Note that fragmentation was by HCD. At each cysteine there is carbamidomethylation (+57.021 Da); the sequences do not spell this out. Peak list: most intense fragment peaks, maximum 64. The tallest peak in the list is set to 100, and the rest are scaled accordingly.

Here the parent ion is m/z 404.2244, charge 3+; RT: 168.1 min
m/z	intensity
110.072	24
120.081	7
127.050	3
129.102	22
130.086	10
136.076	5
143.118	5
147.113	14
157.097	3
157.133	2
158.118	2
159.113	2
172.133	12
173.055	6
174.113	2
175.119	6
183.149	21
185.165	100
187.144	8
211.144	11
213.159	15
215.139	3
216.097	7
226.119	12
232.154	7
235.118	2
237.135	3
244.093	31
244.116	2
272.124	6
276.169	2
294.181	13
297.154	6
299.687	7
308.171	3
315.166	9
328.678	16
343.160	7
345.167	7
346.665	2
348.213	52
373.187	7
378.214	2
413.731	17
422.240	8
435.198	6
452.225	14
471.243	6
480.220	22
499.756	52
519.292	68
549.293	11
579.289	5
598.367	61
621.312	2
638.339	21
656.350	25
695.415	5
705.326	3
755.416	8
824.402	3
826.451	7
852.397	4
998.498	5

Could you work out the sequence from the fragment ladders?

The 3+ precursor at m/z 404.2244 corresponds to a neutral mass of 1209.651 Da.

y ladder from the C-terminus, baseline water + proton = 19.018:
y1 147.113: +128.095 = K
y2 294.181: +147.068 = F
y3 422.240: +128.059 = Q
y4 519.292: +97.052 = P
y5 656.350: +137.058 = H
y6 755.416: +99.066 = V
y7 826.451: +71.035 = A
y9 998.498: +172.047 = a mass that would fit D + G
Gap from the last y ion to MH+: 212.16 = a mass that would fit L/I + V

Reading, N- to C-terminus: <gap 212.16><gap 172.047>AVHPQFK (unresolved stretches are given as masses).

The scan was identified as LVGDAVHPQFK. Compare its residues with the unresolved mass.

LV accounts for the 212.16 gap (calc. 212.152).
GD accounts for the 172.047 gap (calc. 172.048).
The peptide's calculated mass is 1209.651 Da.

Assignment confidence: 0.99
Labelled peaks: 110.072 is imm. H; 120.081 is imm. F; 129.102 is y1-H2O; 130.086 is y1-NH3; 147.113 is y1; 157.097 is int VG; 173.055 is int GD; 185.165 is a2; 213.159 is b2; 226.119 is int PQ; 235.118 is int HP; 237.135 is int VH; 244.093 is int GDA; 272.124 is int VGD; 276.169 is y2-H2O; 294.181 is y2; 308.171 is int AVH; 328.678 is y5++; 343.160 is int VGDA; 373.187 is int PQF; 378.214 is y6++; 413.731 is y7++; 422.240 is y3; 471.243 is y8++; 499.756 is y9++; 519.292 is y4; 549.293 is y10++; 656.350 is y5; 755.416 is y6; 826.451 is y7; 998.498 is y9